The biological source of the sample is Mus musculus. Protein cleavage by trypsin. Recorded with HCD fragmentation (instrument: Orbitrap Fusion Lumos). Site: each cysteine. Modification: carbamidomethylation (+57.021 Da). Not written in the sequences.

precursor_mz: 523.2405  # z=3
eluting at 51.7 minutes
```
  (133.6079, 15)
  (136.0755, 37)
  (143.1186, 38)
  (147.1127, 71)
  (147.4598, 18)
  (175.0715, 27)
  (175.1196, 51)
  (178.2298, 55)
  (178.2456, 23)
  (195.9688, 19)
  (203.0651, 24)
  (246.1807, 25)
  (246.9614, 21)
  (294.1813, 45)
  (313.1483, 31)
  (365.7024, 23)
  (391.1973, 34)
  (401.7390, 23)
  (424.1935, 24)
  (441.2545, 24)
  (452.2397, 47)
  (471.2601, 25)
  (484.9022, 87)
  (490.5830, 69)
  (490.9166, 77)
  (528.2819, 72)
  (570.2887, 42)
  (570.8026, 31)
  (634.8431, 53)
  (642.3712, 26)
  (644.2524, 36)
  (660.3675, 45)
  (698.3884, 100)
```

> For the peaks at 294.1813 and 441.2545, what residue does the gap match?
The observed gap, 147.0732, agrees with the residue mass of phenylalanine (F), 147.0684.

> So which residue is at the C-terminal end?
Lysine (K)

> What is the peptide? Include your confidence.
DSKS[Phospho]EDKGLSFFK [95%]

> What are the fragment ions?
y1 at 147.11, y2 at 294.18, y3 at 441.25, y4 at 528.28, y6 at 698.39, y8++ at 471.26, b2 at 203.07, y10-H3PO4++ at 570.29, b3-H2O at 313.15, b6-H3PO4 at 644.25, a2 at 175.07, prec-H3PO4+++ at 490.58, prec-H3PO4+++ M+1 at 490.92

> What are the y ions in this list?
y1, y2, y3, y4, y6 and y8.

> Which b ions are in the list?
b2.

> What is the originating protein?
ubiquitinyl hydrolase 1 (Usp31, E9Q6Y8), residues 1212 to 1224.